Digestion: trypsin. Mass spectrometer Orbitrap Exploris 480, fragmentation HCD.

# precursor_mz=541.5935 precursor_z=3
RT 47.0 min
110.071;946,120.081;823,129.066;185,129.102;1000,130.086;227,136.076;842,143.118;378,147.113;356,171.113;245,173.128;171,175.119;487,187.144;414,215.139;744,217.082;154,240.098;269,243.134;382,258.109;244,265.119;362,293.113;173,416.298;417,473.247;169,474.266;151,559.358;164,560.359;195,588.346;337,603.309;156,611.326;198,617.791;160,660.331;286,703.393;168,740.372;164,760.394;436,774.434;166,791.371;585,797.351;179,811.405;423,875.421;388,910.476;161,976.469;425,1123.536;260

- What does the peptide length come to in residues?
  Its length is 14 residues.

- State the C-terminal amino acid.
  K, that is, lysine.

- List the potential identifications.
  LEEQFTDGDGDLRK
Certainty: confident, 99%

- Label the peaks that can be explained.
  - imm. F, 120.081
- y1-H2O, 129.102
- y1-NH3, 130.086
- y1, 147.113
- a2, 215.139
- b2, 243.134
- y3, 416.298
- y5, 588.346
- y11-NH3²⁺, 617.791
- y7, 760.394
- y8, 875.421
- y9, 976.469
- y10, 1123.536
Apparently also in the isolation window: YEMGEGIER, charge 2, m/z 542.24; its peaks: y1 175.119, b2 293.113, y4 474.266, y5 603.309, y6 660.331, y7 791.371